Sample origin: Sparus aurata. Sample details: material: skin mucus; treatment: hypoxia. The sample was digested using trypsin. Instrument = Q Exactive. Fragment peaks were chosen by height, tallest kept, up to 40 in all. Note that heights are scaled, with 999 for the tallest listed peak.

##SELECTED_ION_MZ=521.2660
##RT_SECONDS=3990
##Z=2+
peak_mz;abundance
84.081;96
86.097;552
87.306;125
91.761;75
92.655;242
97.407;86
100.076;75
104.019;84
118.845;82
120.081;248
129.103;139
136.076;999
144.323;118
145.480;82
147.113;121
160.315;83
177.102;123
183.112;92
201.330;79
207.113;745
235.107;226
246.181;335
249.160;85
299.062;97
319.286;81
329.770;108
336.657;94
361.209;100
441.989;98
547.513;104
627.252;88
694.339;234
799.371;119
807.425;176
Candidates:
#1 AYIGFEDVK, probability 0.99
Modified residues: none; Elemental formula: C49H72N10O15; Precursor error: -0.4 ppm; Bond coverage: 5 of 8; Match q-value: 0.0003; Protein: Desmoplakin b (LOC115591463, A0A671W225); Species: Sparus aurata; Observed mass: 1040.517 Da; Residues the ladder does not order: A1-Y2, G4-E6
Peak annotations: 147.113 is y1; 246.181 is y2; 361.209 is y3; 694.339 is y6; 807.425 is y7; 235.107 is b2; 129.103 is y1-H2O; 207.113 is a2; 84.081 is K-NH3 immonium; 86.097 is L/I immonium; 120.081 is F immonium; 136.076 is Y immonium